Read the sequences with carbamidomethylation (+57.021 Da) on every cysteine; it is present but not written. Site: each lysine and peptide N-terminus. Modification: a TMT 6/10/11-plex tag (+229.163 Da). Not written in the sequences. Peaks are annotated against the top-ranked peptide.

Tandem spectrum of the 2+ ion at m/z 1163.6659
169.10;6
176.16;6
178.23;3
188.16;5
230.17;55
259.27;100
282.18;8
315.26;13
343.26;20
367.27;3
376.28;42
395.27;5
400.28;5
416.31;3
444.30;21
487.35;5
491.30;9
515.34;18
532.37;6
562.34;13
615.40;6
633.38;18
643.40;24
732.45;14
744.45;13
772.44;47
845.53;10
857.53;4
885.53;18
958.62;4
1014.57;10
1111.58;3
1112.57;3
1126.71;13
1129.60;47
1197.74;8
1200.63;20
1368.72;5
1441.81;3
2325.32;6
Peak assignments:
376.28,y1 +K
491.30,y2 +D
562.34,y3 +A
633.38,y4 +A
732.45,y5 +V
845.53,y6 +I
958.62,y7 +I
1126.71,y9 +PA
1197.74,y10 +A
1441.81,y12 +ED
343.26,b1 +L
444.30,b2 +T
515.34,b3 +A
643.40,b4 +Q
772.44,b5 +E
885.53,b6 +I
1014.57,b7 +E
1129.60,b8 +D
1200.63,b9 +A
1368.72,b11 +PA
1111.58,b8-H2O
1112.57,b8-NH3
315.26,a1
416.31,a2
487.35,a3
615.40,a4
744.45,a5
857.53,a6
169.10,int(AP)
282.18,int(PAI)
395.27,int(PAII)
230.17,intact tag
Putative peptide: LTAQEIEDAPAIIVAADK - high, 99%
PTMs: only the fixed ones | Formula: C98[13C]8H178N22[15N]2O33 | Theoretical neutral mass: 2325.3197 Da | Mass error: -1.1 ppm | Matched intensity: 79% | Cleavages seen: 16 of 17 | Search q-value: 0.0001 | Protein: PTS system fructose-specific EIIABC component (fruA, P71012) | Taxon: Bacillus subtilis

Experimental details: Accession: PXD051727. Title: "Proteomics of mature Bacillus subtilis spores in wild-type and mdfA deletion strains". The specimen is from Bacillus subtilis PY79. The sample: strain: PY79; material: mature spores; extract: high pH reversed-phase peptide fraction; fraction: 3. Proteins were proteolysed with trypsin. The mass spectrometer was Orbitrap Fusion.